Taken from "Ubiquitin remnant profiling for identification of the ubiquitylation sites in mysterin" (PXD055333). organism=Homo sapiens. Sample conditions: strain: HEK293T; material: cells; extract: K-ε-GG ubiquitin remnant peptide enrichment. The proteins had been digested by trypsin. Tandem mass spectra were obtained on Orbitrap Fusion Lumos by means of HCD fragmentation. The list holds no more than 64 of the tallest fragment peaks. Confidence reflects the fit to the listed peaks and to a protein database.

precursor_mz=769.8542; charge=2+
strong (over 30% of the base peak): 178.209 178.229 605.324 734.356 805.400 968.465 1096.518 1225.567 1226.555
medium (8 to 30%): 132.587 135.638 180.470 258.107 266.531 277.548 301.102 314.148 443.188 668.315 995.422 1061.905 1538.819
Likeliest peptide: ANQEQYAEGK(gg)MR
Conf.: 99%
Modified residues: a diglycine remnant of ubiquitin on K10
Elemental formula: C62H99N21O23S
Theoretical neutral mass: 1537.6943 Da
Error: -0.3 ppm
Backbone bonds with an ion: 6 of 11
Species: Homo sapiens
Fragment assignments: QE internal (258.11) | b3 (314.15) | b4 (443.19) | y4 (605.32) | y10-H2O++ (668.32) | y5 (734.36) | y6 (805.40) | y7 (968.47) | y8 (1096.52) | y9 (1225.57)